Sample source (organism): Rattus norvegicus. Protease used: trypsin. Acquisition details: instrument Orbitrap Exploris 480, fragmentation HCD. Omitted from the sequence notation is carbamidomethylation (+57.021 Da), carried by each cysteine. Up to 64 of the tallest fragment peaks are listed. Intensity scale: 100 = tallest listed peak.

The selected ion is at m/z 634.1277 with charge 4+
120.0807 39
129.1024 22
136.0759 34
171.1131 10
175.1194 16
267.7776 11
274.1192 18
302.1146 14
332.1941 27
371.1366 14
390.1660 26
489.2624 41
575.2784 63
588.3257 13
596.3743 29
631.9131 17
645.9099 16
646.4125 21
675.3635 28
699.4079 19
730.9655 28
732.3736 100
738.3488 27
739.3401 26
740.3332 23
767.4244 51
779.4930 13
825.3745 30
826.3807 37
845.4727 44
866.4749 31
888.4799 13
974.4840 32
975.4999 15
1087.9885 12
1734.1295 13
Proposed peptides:
1. KVPEKLVVIGAGVIGVELGSVWQR (90%)
Mods: none | Elemental formula: C117H197N31O31 | Matched intensity: 35% | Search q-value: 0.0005 | Source protein: Dihydrolipoyl dehydrogenase, mitochondrial (Dld, Q6P6R2) | Location: 211-234
Assignments: 175.1194 [y1]; 489.2624 [y3]; 588.3257 [y4]; 675.3635 [y5]; 732.3736 [y6]; 845.4727 [y7]; 596.3743 [b12 2+]; 645.9099 [b13 2+]; 730.9655 [b15 2+]; 646.4125 [b13 2+ 13C]
Probable co-eluting peptide: DWSFPYEFSYGADGGAK (3+, m/z 632.94): 302.1146 [b2]; 332.1941 [y4]; 575.2784 [y7]; 738.3488 [y8]; 825.3745 [y9]